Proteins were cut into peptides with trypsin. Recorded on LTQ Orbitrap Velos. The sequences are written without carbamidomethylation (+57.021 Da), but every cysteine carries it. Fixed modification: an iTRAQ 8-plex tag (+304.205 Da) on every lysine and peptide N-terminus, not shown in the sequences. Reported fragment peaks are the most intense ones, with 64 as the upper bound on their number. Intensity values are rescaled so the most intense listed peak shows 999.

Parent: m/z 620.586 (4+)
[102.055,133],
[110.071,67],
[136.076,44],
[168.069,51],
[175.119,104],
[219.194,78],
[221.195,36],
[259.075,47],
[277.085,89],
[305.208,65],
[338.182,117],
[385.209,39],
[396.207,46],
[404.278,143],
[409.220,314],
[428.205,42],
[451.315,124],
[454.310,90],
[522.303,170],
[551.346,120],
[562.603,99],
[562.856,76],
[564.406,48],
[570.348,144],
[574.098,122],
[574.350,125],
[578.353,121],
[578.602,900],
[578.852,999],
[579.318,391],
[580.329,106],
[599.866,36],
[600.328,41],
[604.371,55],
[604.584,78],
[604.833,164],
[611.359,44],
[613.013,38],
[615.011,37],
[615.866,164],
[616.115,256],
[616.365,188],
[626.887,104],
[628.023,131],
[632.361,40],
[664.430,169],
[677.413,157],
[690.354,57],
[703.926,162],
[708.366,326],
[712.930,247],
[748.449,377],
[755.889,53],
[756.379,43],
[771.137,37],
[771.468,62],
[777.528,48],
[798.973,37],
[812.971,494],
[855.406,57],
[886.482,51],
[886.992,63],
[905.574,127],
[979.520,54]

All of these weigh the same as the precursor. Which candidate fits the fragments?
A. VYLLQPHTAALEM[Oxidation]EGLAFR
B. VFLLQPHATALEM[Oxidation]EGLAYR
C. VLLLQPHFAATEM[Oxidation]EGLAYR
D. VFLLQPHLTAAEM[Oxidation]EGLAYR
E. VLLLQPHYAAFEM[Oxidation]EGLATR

Chosen: D (VFLLQPHLTAAEM[Oxidation]EGLAYR).

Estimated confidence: 99%
Assignments: y1 +R at 175.12, y2 +Y at 338.18, y3 +A at 409.22, y4 +L at 522.30, y5 +G at 579.32, y6 +E at 708.37, y7 +M[Oxidation] at 855.41, y7^2+ at 428.21, b1 +V at 404.28, b2 +F at 551.35, b3 +L at 664.43, b5 +LQ at 905.57, b7^2+ +PH at 570.35, b8^2+ +L at 626.89, b9^2+ +T at 677.41, b10^2+ +A at 712.93, b11^2+ +A at 748.45, b12^2+ +E at 812.97, b13^2+ +M[Oxidation] at 886.48, b15^2+ +EG at 979.52, y6-18 at 690.35, y7-64^2+ at 396.21, b10-18^2+ at 703.93, prec-64^4+ at 604.58, internal EM[Oxidation]-18 at 259.08, internal EM[Oxidation] at 277.09, imm(E) at 102.06, imm(H) at 110.07, imm(Y) at 136.08, prec-64^4+ isotope at 604.83